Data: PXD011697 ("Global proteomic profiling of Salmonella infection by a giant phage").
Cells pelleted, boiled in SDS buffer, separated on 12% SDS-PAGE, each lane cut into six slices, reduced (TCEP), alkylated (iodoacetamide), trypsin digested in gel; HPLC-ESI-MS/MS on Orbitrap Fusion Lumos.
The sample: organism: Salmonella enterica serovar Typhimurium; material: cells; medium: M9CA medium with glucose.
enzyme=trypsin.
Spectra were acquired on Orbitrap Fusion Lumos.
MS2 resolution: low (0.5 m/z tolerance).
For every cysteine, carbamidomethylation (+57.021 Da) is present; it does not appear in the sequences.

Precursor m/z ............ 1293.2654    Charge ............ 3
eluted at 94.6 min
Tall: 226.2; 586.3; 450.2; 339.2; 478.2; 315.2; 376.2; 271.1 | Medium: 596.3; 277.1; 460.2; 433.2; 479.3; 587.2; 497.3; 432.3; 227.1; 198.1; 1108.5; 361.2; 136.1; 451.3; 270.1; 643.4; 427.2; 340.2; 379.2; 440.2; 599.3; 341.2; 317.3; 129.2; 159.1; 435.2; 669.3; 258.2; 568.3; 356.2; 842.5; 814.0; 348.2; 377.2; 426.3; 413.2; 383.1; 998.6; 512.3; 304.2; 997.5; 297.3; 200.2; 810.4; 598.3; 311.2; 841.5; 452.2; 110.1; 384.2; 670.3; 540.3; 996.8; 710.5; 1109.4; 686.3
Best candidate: TGVGYPQLSAVIECADAAHGLGGMIVSDGGCTM[+15.9949]PGDVAK
Assignment confidence: more likely than not, 80%
Runners-up: TGVGYPQLSAVIECADAAHGLGGM[+15.9949]IVSDGGCTMPGDVAK - less likely, 5%
Positional isomers that this scan does not fully resolve.
Precursor neutral mass: 3876.774 Da
Identified fragments, assuming the first: y3+ (317.3) | y4+ (432.3) | y6+ (586.3) | y11+ (1108.5) | b2+ (159.1) | b3+ (258.2) | b4+ (315.2) | b5+ (478.2) | y2-H2O+ (200.2) | y6-H2O+ (568.3) | b5-H2O+ (460.2) | b7-NH3+ (686.3) | Imm-H (110.1) | Imm-Y (136.1) | y6+ isotope (587.2) | y11+ isotope (1109.4)